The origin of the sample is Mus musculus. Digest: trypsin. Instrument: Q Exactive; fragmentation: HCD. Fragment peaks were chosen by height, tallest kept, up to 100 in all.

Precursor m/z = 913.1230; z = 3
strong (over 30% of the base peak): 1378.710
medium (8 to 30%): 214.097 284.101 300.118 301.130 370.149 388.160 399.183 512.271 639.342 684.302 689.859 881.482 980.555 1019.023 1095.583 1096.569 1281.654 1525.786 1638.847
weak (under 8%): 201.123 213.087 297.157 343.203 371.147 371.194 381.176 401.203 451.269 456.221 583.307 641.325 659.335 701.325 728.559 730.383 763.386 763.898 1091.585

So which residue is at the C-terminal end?
The residue is arginine (R).

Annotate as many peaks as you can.
451.269,y3
639.342,y5
881.482,y6
980.555,y7
1095.583,y8
1281.654,y9
641.325,y9²⁺
1378.710,y10
689.859,y10²⁺
1525.786,y11
763.386,y11²⁺
1638.847,y12
1019.023,y16²⁺
301.130,b2
388.160,b3
701.325,b6
284.101,b2-NH3
370.149,b3-H2O
684.302,b6-NH3
201.123,int SL
213.087,int PD
300.118,int PDS
401.203,int SLEA
512.271,int PDSVL
659.335,int PDSVLF

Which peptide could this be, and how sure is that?
WNSLEAPDSVLFPWDVK[GG]STYIR
P(correct): 99%

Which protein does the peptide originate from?
Iron-responsive element-binding protein 2 (Ireb2, Q811J3), residues 698 to 719.

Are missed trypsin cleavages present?
No missed cleavages.

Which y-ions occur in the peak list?
y3, y5, y6, y7, y8, y9, y10, y11, y12 and y16.

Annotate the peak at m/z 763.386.
Ion y11²⁺ is the peak at m/z 763.386: the last 11 residues (FPWDVKSTYIR), charge 2+.